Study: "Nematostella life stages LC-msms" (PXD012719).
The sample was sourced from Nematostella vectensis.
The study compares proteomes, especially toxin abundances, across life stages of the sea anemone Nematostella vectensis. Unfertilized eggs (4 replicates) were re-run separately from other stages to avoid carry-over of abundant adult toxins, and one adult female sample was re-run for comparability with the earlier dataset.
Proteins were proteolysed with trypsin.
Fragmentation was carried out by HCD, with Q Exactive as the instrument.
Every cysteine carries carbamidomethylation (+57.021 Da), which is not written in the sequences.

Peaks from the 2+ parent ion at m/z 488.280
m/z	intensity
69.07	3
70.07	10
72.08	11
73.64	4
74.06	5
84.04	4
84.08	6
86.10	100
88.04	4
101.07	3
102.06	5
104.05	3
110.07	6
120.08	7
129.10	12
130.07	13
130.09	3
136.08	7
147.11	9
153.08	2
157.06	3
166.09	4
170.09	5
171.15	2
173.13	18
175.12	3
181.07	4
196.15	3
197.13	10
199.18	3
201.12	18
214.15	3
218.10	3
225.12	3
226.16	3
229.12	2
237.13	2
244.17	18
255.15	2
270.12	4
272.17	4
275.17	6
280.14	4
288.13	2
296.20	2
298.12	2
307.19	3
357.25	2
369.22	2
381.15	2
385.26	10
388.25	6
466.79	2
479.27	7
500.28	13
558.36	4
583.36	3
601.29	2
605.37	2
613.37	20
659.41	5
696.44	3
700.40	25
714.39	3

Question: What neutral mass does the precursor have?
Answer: 974.545 Da; that is (m/z − 1.00728) times 2.

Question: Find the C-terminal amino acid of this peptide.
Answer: K (lysine).

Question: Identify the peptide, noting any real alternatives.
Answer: QLETFLPK
Match confidence: very high

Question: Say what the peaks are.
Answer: 70.07 (imm P); 74.06 (imm T); 84.04 (imm E-18); 84.08 (imm K-17); 86.10 (imm L/I); 101.07 (a1); 102.06 (imm E); 120.08 (imm F); 129.10 (y1-18); 130.09 (y1-17); 147.11 (y1); 214.15 (a2); 225.12 (b2-17); 226.16 (y2-18); 244.17 (y2); 357.25 (y3); 479.27 (parent-18^2); 601.29 (b5-18); 605.37 (y5); 714.39 (b6-18)

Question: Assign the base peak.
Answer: m/z 86.10 is due to imm L/I, that is, the immonium ion of leucine or isoleucine.

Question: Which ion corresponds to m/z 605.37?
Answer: m/z 605.37 represents y5, namely the last 5 residues (TFLPK), charge 1+.

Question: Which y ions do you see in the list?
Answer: y1, y2, y3 and y5.